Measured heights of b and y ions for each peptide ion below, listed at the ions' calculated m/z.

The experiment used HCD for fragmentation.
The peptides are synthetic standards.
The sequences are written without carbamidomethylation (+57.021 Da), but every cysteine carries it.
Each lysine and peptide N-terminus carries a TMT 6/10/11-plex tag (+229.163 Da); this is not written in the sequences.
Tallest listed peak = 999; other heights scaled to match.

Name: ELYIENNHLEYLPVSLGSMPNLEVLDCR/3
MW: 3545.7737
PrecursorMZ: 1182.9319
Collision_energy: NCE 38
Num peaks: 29
175.119 54 y1
335.150 935 y2
359.213 118 b1
450.177 32 y3
472.297 140 b2
563.261 54 y4
621.819 892 b8 2+
635.360 269 b3
662.329 107 y5
678.361 365 b9 2+
742.883 999 b10 2+
748.444 247 b4
791.372 43 y6
824.414 301 b11 2+
877.487 183 b5
880.956 64 b12 2+
904.456 32 y7
991.530 193 b6
1018.499 21 y8
1105.573 494 b7
1107.586 107 b17 2+
1115.551 204 y9
1242.632 54 b8
1246.592 21 y10
1333.624 43 y11
1390.645 75 y12
1503.729 43 y13
1590.761 32 y14
1786.883 107 y16

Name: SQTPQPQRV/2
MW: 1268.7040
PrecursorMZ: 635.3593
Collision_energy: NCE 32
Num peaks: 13
274.187 80 y2
317.202 280 b1
402.246 30 y3
445.261 310 b2
499.299 310 y4
546.308 759 b3
576.820 719 b8 2+
627.357 240 y5
724.410 529 y6
771.420 999 b5
825.458 160 y7
953.516 180 y8
996.531 60 b7

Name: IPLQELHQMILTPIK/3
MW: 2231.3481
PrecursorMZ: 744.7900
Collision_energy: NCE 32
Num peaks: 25
293.710 30 y3 2+
343.254 200 b1
376.276 150 y1
489.360 40 y2
530.821 300 b7 2+
553.391 20 b3
586.413 949 y3
594.851 999 b8 2+
655.397 70 y9 2+
660.371 869 b9 2+
681.450 40 b4
687.460 529 y4
711.939 20 y10 2+
716.913 659 b10 2+
773.455 280 b11 2+
800.544 440 y5
810.492 200 b5
823.979 100 b12 2+
913.628 220 y6
923.576 270 b6
945.558 100 y14 2+
1044.669 190 y7
1060.635 80 b7
1172.727 80 y8
1309.786 10 y9

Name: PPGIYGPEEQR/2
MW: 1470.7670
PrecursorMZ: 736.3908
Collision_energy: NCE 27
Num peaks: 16
175.119 360 y1
303.178 999 y2
327.223 90 b1
432.220 260 y3
481.297 50 b3
594.381 300 b4
658.315 70 y5
715.337 180 y6
757.445 320 b5
814.466 210 b6
878.400 150 y7
1040.561 270 b8
1048.506 50 y9
1145.559 400 y10
1169.604 400 b9
1297.663 100 b10

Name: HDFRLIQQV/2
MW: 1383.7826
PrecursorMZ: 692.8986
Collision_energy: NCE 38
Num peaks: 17
118.086 20 y1
246.145 80 y2
367.229 360 b1
374.203 30 y3
393.216 280 b4 2+
449.758 100 b5 2+
482.256 949 b2
506.301 150 b6 2+
570.330 340 b7 2+
629.324 100 b3
634.359 230 b8 2+
756.473 60 y6
785.426 30 b4
903.541 999 y7
1011.594 60 b6
1018.568 250 y8
1139.652 70 b7